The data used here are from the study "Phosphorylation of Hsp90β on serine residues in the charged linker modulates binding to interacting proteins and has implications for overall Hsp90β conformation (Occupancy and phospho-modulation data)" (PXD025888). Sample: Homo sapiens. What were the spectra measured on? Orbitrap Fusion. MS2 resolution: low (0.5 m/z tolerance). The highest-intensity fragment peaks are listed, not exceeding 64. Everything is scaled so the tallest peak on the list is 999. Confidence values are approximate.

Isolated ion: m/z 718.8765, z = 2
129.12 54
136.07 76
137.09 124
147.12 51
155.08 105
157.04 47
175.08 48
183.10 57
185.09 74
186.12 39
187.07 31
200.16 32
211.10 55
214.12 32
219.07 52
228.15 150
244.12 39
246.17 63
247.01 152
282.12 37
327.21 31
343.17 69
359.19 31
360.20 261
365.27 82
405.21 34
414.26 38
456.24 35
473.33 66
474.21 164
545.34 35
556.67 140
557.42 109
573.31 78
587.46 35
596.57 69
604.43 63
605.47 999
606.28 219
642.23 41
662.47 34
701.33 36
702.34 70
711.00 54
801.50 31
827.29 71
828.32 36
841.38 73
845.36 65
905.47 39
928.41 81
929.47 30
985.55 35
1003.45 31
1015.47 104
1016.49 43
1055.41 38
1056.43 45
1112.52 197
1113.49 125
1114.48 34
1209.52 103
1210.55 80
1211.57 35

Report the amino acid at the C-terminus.
K = lysine.

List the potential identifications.
INPPSSGGTSSSPIK[Label:13C(6)15N(2)], 99%

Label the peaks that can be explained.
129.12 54 ?
136.07 76 ?
137.09 124 y1-H2O
147.12 51 ?
155.08 105 y1
157.04 47 ?
175.08 48 ?
183.10 57 ?
185.09 74 ?
186.12 39 ?
187.07 31 ?
200.16 32 a2
211.10 55 b2-NH3
214.12 32 ?
219.07 52 ?
228.15 150 b2
244.12 39 ?
246.17 63 ?
247.01 152 ?
282.12 37 ?
327.21 31 ?
343.17 69 ?
359.19 31 ?
360.20 261 ?
365.27 82 y3
405.21 34 b4-NH3
414.26 38 ?
456.24 35 ?
473.33 66 ?
474.21 164 ?
545.34 35 ?
556.67 140 y12++
557.42 109 ?
573.31 78 ?
587.46 35 ?
596.57 69 ?
604.43 63 ?
605.47 999 y13++
606.28 219 ?
642.23 41 ?
662.47 34 y14++
701.33 36 ?
702.34 70 ?
711.00 54 ?
801.50 31 ?
827.29 71 ?
828.32 36 ?
841.38 73 y9
845.36 65 ?
905.47 39 ?
928.41 81 y10
929.47 30 y10 isotope
985.55 35 b11
1003.45 31 ?
1015.47 104 y11
1016.49 43 y11 isotope
1055.41 38 b12-NH3
1056.43 45 ?
1112.52 197 y12
1113.49 125 y12 isotope
1114.48 34 ?
1209.52 103 y13
1210.55 80 y13 isotope
1211.57 35 ?